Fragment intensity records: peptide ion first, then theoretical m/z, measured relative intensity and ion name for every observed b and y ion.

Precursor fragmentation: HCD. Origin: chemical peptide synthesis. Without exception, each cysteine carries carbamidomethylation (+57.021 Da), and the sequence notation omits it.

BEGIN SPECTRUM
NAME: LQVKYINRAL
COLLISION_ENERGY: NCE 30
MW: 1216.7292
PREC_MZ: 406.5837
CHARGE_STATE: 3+
# m/z	интенсивность %	отнесение
132.10	6	y1+
203.14	1	y2+
242.15	18	b2+
293.69	1	y5++
341.22	3	b3+
359.24	6	y3+
439.27	37	y7++
473.28	51	y4+
488.80	15	y8++
543.82	49	b9++
552.83	12	y9++
586.37	54	y5+
632.38	4	b5+
749.43	100	y6+
877.53	28	y7+
END SPECTRUM

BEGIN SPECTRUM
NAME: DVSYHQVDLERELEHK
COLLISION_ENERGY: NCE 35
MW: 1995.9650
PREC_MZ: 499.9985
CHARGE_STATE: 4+
# m/z	интенсивность %	отнесение
147.11	86	y1+
207.11	2	y3++
215.10	39	b2+
284.17	32	y2+
302.13	5	b3+
314.17	2	y7+++
406.22	2	y6++
413.21	3	y3+
415.20	2	b7++
511.60	100	y12+++
527.29	30	y8++
565.95	15	y13+++
584.80	13	y9++
594.96	100	y14+++
634.34	37	y10++
655.34	3	y5+
698.36	45	y11++
730.32	4	b6+
766.89	33	y12++
1168.60	2	y9+
END SPECTRUM

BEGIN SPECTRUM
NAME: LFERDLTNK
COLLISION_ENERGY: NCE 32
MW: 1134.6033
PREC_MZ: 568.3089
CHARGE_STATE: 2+
# m/z	интенсивность %	отнесение
147.11	75	y1+
261.16	86	b2+
331.17	3	b5++
362.20	22	y3+
373.71	20	y6++
387.71	1	b6++
390.20	2	b3+
438.23	9	b7++
475.29	25	y4+
511.77	34	y8++
546.30	17	b4+
590.31	6	y5+
661.33	75	b5+
746.42	29	y6+
774.41	39	b6+
875.46	100	b7+
989.51	72	b8+
1022.53	27	y8+
END SPECTRUM

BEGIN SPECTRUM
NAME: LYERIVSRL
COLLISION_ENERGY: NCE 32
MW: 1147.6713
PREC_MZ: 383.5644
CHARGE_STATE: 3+
# m/z	интенсивность %	отнесение
132.10	6	y1+
288.20	2	y2+
372.25	13	y6++
375.24	9	y3+
436.77	36	y7++
474.30	18	y4+
509.30	2	b8++
518.30	100	y8++
562.30	3	b4+
587.39	13	y5+
END SPECTRUM

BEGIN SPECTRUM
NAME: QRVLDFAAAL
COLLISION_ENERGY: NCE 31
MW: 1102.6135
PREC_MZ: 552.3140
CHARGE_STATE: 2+
# m/z	интенсивность %	отнесение
132.10	39	y1+
203.14	70	y2+
274.18	7	y3+
285.17	2	b2+
306.68	2	b5++
380.21	24	b6++
384.24	2	b3+
415.73	86	b7++
451.25	41	b8++
486.77	5	b9++
497.32	4	b4+
612.35	24	b5+
759.41	36	b6+
830.45	83	b7+
901.49	100	b8+
972.53	32	b9+
END SPECTRUM

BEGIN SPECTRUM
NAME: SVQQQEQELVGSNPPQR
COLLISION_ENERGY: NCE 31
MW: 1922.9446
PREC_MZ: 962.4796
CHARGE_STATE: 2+
# m/z	интенсивность %	отнесение
175.12	6	y1+
187.11	6	b2+
303.18	2	y2+
315.17	10	b3+
400.23	11	y3+
443.22	8	b4+
497.28	100	y4+
571.28	9	b5+
611.33	18	y5+
698.36	14	y6+
700.33	8	b6+
755.38	98	y7+
805.40	1	y14++
828.38	3	b7+
854.45	37	y8+
869.43	2	y15++
957.43	10	b8+
967.53	27	y9+
1070.51	9	b9+
1096.57	21	y10+
1169.58	6	b10+
1224.63	20	y11+
1226.60	2	b11+
1353.68	19	y12+
1427.68	1	b13+
1481.73	10	y13+
1609.79	4	y14+
END SPECTRUM